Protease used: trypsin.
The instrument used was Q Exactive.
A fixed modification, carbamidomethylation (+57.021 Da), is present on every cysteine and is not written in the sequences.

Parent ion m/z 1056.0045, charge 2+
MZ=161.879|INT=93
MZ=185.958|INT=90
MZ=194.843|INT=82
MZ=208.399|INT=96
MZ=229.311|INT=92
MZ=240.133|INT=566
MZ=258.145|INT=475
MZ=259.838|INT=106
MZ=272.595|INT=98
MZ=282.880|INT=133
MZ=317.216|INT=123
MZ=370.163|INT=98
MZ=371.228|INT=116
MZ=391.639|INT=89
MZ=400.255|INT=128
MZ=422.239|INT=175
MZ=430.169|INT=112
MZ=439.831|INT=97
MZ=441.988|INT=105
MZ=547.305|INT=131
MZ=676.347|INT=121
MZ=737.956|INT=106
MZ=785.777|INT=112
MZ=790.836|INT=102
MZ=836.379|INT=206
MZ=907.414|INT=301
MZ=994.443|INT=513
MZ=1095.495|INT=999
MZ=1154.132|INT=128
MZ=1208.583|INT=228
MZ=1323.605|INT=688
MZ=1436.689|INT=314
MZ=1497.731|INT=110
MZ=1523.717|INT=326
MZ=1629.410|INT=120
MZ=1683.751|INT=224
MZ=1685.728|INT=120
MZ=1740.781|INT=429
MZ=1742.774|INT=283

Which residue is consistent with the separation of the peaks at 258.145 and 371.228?
The difference is 113.083, which corresponds to leucine or isoleucine (L/I), residue mass 113.084.

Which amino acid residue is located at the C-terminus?
Lysine, written K.

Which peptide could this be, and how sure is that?
GSLLGCSIDITSACETEAVK
Assignment confidence: 99%
Close rivals: none in contention

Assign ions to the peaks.
240.133,b3-H2O
258.145,b3
317.216,y3
371.228,b4
547.305,y5
676.347,y6
836.379,y7
907.414,y8
994.443,y9
1095.495,y10
1208.583,y11
1323.605,y12
1436.689,y13
1523.717,y14
1683.751,y15
1740.781,y16

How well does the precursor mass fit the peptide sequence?
Calculated m/z: 1056.0034; error: +1.1 ppm.

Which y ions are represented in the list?
y3, y5, y6, y7, y8, y9, y10, y11, y12, y13, y14, y15 and y16.

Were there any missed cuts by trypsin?
No missed cleavages.